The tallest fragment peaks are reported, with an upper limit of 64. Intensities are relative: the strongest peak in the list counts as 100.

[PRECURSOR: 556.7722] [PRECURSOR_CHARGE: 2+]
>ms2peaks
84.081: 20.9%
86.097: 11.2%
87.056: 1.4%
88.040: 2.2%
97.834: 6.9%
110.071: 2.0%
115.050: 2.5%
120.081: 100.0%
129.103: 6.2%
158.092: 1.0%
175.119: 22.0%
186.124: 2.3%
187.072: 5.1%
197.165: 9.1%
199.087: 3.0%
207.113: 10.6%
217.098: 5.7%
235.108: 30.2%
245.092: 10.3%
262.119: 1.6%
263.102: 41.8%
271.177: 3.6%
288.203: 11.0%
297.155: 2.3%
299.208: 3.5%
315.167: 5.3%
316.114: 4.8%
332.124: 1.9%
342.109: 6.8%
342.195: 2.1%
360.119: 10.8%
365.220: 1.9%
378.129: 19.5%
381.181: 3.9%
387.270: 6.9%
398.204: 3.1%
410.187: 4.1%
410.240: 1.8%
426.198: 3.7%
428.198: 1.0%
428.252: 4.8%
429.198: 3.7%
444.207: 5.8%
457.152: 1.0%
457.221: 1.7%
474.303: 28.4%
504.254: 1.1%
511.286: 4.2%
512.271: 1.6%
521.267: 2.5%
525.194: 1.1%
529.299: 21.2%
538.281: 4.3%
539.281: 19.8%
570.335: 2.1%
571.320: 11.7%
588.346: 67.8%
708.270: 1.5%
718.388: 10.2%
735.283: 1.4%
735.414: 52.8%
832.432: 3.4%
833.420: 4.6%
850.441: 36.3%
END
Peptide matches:
1. S(fo)FDFNSVLR (prob. 50%)
2. (fo)-SFDFNSVLR (prob. 35%)
Too few site-determining ions to place the modification firmly.
Measured neutral mass: 1111.530 Da
Fragment annotation for the leading candidate: 120.081 (F immonium), 588.346 (y5), 735.414 (y6), 263.102 (b2), 850.441 (y7), 235.108 (a2), 474.303 (y4), 175.119 (y1), 378.129 (b3), 571.320 (y5-17), 86.097 (L/I immonium), 288.203 (y2), 360.119 (b3-18), 245.092 (b2-18), 718.388 (y6-17), 387.270 (y3), 833.420 (y7-17), 271.177 (y2-17), 832.432 (y7-18), 88.040 (a1), 570.335 (y5-18), 262.119 (internal FN), 87.056 (N immonium), 525.194 (b4), 158.092 (y1-17)

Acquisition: Sample organism: Flavobacterium johnsoniae. Sample details: strain: CJ1827 (streptomycin-resistant derivative of ATCC 17061); material: cell lysate; medium: Casitone Yeast Extract (CYE); extract: anti-GFP co-immunoprecipitation after DSSO cross-linking. The sample was digested using trypsin. Instrument used: Q Exactive Plus. Where isotope peaks gave a fragment's charge, it was converted to its singly charged m/z.